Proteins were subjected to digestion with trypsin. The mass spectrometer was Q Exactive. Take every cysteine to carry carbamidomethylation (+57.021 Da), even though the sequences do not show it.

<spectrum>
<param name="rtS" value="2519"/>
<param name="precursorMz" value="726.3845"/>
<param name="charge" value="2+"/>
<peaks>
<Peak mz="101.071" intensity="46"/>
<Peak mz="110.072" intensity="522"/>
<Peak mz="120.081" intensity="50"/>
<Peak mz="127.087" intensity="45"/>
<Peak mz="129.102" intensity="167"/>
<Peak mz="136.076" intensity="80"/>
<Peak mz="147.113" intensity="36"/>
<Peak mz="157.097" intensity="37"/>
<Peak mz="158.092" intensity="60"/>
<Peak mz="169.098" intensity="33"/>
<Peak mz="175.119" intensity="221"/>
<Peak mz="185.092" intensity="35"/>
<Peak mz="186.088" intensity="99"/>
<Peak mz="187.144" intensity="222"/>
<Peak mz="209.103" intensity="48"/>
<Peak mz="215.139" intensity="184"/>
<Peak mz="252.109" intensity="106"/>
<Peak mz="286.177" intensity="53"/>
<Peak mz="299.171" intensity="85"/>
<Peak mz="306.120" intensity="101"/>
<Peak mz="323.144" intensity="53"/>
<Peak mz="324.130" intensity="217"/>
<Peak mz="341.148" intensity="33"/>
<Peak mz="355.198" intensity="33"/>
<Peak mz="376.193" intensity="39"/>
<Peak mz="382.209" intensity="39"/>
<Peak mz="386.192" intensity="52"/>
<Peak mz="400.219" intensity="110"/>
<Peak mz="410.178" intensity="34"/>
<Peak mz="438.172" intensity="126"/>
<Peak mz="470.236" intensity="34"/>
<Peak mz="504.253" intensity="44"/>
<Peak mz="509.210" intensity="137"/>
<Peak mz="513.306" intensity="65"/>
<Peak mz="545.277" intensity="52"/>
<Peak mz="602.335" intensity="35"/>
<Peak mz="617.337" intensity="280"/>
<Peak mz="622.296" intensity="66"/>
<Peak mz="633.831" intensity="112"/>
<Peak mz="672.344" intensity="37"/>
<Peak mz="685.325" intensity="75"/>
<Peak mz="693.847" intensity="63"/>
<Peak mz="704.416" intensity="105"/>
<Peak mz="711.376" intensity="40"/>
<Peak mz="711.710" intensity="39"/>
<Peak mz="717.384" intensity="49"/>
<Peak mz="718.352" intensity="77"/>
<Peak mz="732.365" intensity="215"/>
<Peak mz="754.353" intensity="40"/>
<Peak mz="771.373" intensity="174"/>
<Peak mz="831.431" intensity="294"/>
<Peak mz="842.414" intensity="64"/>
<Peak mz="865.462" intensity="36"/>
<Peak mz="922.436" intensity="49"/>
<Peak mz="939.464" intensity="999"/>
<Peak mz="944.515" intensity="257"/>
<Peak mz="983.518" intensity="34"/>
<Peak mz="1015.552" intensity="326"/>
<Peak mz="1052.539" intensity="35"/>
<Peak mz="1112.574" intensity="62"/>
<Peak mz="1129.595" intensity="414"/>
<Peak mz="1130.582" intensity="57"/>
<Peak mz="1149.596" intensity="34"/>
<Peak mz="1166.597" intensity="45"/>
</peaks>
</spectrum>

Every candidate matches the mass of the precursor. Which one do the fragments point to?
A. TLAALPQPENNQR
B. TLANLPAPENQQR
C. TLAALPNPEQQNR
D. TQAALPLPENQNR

B, which is TLANLPAPENQQR. The b and y ions that match come to 5 for A, 14 for B, 7 for C and 1 for D.

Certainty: near certain
Annotation:
- imm. Q, 101.07
- y1-NH3, 158.09
- y1, 175.12
- a2, 187.14
- b2, 215.14
- b3, 286.18
- internal-LAN, 299.17
- internal-PEN, 341.15
- b4-H2O, 382.21
- y6 2+, 386.19
- b4, 400.22
- y8 2+, 470.24
- b5, 513.31
- y4, 545.28
- prec-H2O 2+, 717.38
- y6-NH3, 754.35
- y6, 771.37
- y7, 842.41
- y8-NH3, 922.44
- y8, 939.46
- y9, 1052.54
- b11, 1149.60
- y10, 1166.60